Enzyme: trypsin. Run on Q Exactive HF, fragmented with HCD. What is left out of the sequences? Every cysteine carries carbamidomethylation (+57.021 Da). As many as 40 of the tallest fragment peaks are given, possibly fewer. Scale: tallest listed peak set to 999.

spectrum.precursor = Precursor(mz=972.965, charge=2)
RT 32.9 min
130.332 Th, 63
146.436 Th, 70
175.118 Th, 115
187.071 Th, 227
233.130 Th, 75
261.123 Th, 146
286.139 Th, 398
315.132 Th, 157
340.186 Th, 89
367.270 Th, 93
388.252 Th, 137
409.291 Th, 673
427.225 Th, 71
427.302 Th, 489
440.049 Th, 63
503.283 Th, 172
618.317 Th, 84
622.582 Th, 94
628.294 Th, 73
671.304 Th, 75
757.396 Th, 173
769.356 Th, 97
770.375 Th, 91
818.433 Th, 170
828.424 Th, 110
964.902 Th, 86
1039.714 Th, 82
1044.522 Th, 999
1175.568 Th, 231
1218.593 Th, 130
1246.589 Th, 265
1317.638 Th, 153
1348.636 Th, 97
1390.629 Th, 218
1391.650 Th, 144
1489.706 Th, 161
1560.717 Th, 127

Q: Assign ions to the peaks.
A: y3+ +QLK at 388.252 | y4+ +D at 503.283 | y5+ +D at 618.317 | y7+ +LS at 818.433 | y9+ +PE at 1044.522 | y10+ +M at 1175.568 | y11+ +A at 1246.589 | y12+ +A at 1317.638 | y14+ +NE at 1560.717 | b2+ +GE at 187.071 | b3+ +V at 286.139 | b6+ +VNE at 628.294 | b8+ +AA at 770.375 | internal NEA at 315.132 | internal PEL at 340.186

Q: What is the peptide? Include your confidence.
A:
1) GEVVNEAAMPELSDDQLK	99%

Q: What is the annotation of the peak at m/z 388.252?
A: What appears at m/z 388.252 is y3+, namely the last 3 residues (QLK), charge 1+.

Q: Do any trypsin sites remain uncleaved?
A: None present.